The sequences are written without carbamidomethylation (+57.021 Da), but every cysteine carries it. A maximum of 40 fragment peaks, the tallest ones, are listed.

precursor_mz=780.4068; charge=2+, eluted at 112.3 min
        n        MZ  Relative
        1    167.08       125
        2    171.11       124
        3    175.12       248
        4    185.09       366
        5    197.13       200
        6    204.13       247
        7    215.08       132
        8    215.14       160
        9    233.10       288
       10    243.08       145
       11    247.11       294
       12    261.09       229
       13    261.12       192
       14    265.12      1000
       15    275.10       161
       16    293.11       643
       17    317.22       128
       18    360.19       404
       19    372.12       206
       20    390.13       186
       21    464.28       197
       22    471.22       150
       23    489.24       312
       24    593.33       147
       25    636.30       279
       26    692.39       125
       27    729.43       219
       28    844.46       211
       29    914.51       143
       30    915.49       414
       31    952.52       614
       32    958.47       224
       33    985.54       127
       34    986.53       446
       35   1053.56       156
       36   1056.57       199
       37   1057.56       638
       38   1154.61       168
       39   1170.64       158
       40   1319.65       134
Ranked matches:
- EYLTTPYVEFIGK - 99%
Share of listed intensity explained: 43% | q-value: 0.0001 | Protein match: Serine protein kinase (yeaG, Q1LGF4) | Position in protein: 469-481
Peak assignments:
265.12  a2
293.11  b2
952.52  y8
360.19  internal-PYV
489.24  b4-H2O
636.30  internal-PYVEF
204.13  y2
464.28  y4
1154.61  y10
275.10  b2-H2O
1053.56  y9
593.33  y5
317.22  y3
692.39  y6
Another precursor seems to contribute: EMEIAAANAVAELAR [z=2] - y1 175.12, b2 261.09, b3 390.13, y7 729.43, y9 914.51, y10 985.54

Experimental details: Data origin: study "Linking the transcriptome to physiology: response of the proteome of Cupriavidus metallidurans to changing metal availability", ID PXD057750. The sample is from Cupriavidus metallidurans CH34. Conditions of this sample: medium: Tris-buffered mineral salt medium with sodium gluconate. The peptides result from digestion with trypsin. Mass spectrometer Orbitrap Exploris 480, fragmentation HCD.